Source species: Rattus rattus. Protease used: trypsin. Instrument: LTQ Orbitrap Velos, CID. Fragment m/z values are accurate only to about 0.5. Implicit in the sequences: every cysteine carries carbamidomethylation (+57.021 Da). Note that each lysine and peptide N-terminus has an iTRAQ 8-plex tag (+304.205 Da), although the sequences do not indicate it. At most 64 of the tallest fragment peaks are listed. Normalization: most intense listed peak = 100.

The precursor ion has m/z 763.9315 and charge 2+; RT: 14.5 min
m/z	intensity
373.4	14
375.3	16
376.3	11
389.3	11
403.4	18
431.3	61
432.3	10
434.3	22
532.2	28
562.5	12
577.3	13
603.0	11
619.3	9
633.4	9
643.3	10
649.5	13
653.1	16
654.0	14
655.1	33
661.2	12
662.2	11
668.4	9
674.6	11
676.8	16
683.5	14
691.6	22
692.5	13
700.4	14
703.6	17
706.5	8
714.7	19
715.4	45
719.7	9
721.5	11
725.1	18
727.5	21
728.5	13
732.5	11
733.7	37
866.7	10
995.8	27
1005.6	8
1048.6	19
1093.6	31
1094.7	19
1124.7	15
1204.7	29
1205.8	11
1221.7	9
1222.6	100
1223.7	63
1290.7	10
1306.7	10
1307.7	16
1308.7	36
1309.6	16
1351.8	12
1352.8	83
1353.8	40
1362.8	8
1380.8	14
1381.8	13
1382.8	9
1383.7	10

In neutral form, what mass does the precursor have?
Neutral mass = 2 × (m/z − 1.00728) = 1525.848 Da.

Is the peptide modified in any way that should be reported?
Nope.

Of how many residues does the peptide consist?
The peptide is 7 residues long.

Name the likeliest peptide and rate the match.
EKEELDR
Match probability: 0.85
Other possibilities: EKEEIDR 0.10

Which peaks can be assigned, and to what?
y3 403.4; b1 434.3; y4 532.2; y5-H2O 643.3; y5 661.2; b2 866.7; y6 1093.6; y6 isotope 1094.7; b4 1124.7; b6 1352.8; b6 isotope 1353.8

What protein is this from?
Hsp90 co-chaperone Cdc37 (Cdc37, Q63692, Rattus norvegicus), residues 46 to 52 (other genes whose proteins hold it: 1).

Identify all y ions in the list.
y3, y4, y5 and y6.

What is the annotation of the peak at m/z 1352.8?
The peak at m/z 1352.8 is the ion b6, which here means the first 6 residues (EKEELD), charge 1+.